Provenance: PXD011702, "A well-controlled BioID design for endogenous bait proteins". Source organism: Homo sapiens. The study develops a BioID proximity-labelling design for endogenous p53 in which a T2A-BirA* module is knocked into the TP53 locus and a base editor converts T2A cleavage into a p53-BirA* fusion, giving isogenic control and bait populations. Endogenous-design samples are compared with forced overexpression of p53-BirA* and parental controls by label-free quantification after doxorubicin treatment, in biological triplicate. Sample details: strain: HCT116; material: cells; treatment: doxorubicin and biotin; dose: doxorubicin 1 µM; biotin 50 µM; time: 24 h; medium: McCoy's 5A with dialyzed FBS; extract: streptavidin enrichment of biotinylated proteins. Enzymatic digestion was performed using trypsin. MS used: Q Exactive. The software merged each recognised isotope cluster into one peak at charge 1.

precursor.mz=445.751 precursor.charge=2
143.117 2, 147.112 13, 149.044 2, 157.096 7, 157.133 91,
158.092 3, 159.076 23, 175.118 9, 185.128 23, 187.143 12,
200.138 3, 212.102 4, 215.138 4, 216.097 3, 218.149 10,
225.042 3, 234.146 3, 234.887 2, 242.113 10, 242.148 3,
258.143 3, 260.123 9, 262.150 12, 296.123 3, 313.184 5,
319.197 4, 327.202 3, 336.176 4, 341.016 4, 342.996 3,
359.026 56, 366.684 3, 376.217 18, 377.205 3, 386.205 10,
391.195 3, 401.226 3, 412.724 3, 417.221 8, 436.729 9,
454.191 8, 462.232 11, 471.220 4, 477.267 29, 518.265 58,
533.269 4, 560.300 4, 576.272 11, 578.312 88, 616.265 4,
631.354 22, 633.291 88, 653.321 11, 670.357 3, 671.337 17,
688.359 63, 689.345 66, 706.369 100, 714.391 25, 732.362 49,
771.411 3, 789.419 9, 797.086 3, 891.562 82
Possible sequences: {"ALQTTGTAK": "almost certain, 99%"}
Modifications: none | Elemental formula: C37H67N11O14 | Cleavages seen: 7 of 8 | Protein match: Nuclear pore complex protein Nup98-Nup96 (NUP98, P52948) | Location: 564-572 | Measured neutral mass: 889.487 Da | Order not fixed by the main ion series: A1-L2
Peak labels:
143.117 2 [n/a], 147.112 13 [y1], 149.044 2 [n/a], 157.096 7 [n/a], 157.133 91 [a2],
158.092 3 [n/a], 159.076 23 [internal-TG], 175.118 9 [n/a], 185.128 23 [b2], 187.143 12 [n/a],
200.138 3 [y2-18], 212.102 4 [n/a], 215.138 4 [n/a], 216.097 3 [n/a], 218.149 10 [y2],
225.042 3 [n/a], 234.146 3 [n/a], 234.887 2 [n/a], 242.113 10 [internal-TTG-18], 242.148 3 [internal-LQ],
258.143 3 [n/a], 260.123 9 [internal-TTG], 262.150 12 [n/a], 296.123 3 [n/a], 313.184 5 [b3],
319.197 4 [y3], 327.202 3 [n/a], 336.176 4 [n/a], 341.016 4 [n/a], 342.996 3 [n/a],
359.026 56 [n/a], 366.684 3 [n/a], 376.217 18 [y4], 377.205 3 [n/a], 386.205 10 [n/a],
391.195 3 [n/a], 401.226 3 [y8-18^2+], 412.724 3 [n/a], 417.221 8 [n/a], 436.729 9 [n/a],
454.191 8 [n/a], 462.232 11 [n/a], 471.220 4 [n/a], 477.267 29 [y5], 518.265 58 [n/a],
533.269 4 [n/a], 560.300 4 [y6-18], 576.272 11 [n/a], 578.312 88 [y6], 616.265 4 [n/a],
631.354 22 [n/a], 633.291 88 [n/a], 653.321 11 [n/a], 670.357 3 [n/a], 671.337 17 [n/a],
688.359 63 [y7-18], 689.345 66 [y7-17], 706.369 100 [y7], 714.391 25 [n/a], 732.362 49 [n/a],
771.411 3 [n/a], 789.419 9 [n/a], 797.086 3 [n/a], 891.562 82 [n/a]